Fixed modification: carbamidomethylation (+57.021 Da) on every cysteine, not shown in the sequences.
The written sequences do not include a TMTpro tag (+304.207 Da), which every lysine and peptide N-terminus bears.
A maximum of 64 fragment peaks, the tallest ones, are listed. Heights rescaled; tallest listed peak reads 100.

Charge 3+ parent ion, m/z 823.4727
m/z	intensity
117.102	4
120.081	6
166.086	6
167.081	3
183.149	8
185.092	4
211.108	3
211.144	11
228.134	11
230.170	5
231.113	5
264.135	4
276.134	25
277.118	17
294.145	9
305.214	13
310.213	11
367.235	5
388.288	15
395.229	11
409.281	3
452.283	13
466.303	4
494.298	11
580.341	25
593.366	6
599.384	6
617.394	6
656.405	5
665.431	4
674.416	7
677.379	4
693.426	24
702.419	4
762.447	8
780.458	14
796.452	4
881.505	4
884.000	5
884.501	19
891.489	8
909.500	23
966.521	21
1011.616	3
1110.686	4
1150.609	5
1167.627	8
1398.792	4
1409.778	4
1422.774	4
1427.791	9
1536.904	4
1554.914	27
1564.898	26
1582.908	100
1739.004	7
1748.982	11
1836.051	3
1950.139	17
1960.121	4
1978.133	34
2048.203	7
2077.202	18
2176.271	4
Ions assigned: 166.086 -> y1, 294.145 -> y2, 702.419 -> y6, 452.283 -> b1, 580.341 -> b2, 693.426 -> b3, 780.458 -> b4, 909.500 -> b5, 966.521 -> b6, 1150.609 -> b8, 1582.908 -> b9, 884.000 -> b11^2, 276.134 -> y2-H2O, 277.118 -> y2-NH3, 762.447 -> b4-H2O, 891.489 -> b5-H2O, 1564.898 -> b9-H2O, 1748.982 -> b11-H2O, 665.431 -> a3, 881.505 -> a5, 1554.914 -> a9, 167.081 -> internal-PS-H2O, 183.149 -> internal-PL-CO, 185.092 -> internal-PS, 211.144 -> internal-PL, 228.134 -> internal-VQ, 310.213 -> internal-PLV, 395.229 -> internal-PSPL, 409.281 -> internal-PLVV, 494.298 -> internal-PSPLV, 593.366 -> internal-PSPLVV, 599.384 -> internal-PSK-H2O, 617.394 -> internal-PSK, 674.416 -> internal-GPSK, 120.081 -> F immonium, 305.214 -> cleaved tag
Call: FQLSEGPSKPSPLVVQF (99%)
Share of listed intensity explained: 70%; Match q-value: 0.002; Observed mass: 2467.396 Da; Peptide ends: one end was not made by the enzyme

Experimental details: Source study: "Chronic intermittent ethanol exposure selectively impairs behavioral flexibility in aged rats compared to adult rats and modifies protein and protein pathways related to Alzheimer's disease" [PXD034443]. Organism of origin: Rattus norvegicus. Recorded for this sample: material: hippocampus; time: young adult (8 weeks old at start); tmt mix: ethanol gavage and water gavage rats; fraction: 15. The digestion used trypsin. Recorded on Q Exactive HF.